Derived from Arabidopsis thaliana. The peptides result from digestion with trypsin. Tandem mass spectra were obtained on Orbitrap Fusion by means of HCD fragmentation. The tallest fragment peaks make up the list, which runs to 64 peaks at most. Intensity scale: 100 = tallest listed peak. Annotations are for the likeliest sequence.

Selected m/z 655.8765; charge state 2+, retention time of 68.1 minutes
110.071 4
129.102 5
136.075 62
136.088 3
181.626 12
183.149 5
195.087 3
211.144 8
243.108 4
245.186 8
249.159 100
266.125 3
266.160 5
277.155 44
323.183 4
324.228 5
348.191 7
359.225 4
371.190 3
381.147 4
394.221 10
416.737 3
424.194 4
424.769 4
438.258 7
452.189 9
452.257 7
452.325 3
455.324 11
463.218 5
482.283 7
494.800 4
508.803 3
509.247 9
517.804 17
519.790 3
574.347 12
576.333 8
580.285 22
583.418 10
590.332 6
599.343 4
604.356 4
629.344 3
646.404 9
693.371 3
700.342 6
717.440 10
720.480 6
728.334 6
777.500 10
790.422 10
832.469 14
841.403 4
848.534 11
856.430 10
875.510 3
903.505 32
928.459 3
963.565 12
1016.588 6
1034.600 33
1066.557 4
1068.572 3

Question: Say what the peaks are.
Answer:
mz,ion
245.186,y2 +LL
455.324,y4 +PL
583.418,y5 +K
720.480,y6 +H
777.500,y7 +G
848.534,y8 +A
424.769,y8(2+)
963.565,y9 +D
482.283,y9(2+)
1034.600,y10 +A
517.804,y10(2+)
574.347,y11(2+) +L
277.155,b2 +YL
348.191,b3 +A
463.218,b4 +D
728.334,b7 +AGH
856.430,b8 +K
1066.557,b10 +PL
590.332,b11(2+) +L
1016.588,y10-18
508.803,y10-18(2+)
249.159,a2
700.342,a7
183.149,internal-PL-28
195.087,internal-GH
211.144,internal-PL
266.125,internal-AGH
266.160,internal-HK
323.183,internal-GHK
324.228,internal-PLL
371.190,internal-LADA
394.221,internal-AGHK
452.325,internal-KPLL
110.071,Imm-H
136.075,Imm-Y

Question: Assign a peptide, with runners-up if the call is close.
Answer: {"YLADAGHKPLLL": "99%"}

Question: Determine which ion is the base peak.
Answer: m/z 249.159 = a2; the first 2 residues (YL), charge 1+, minus CO.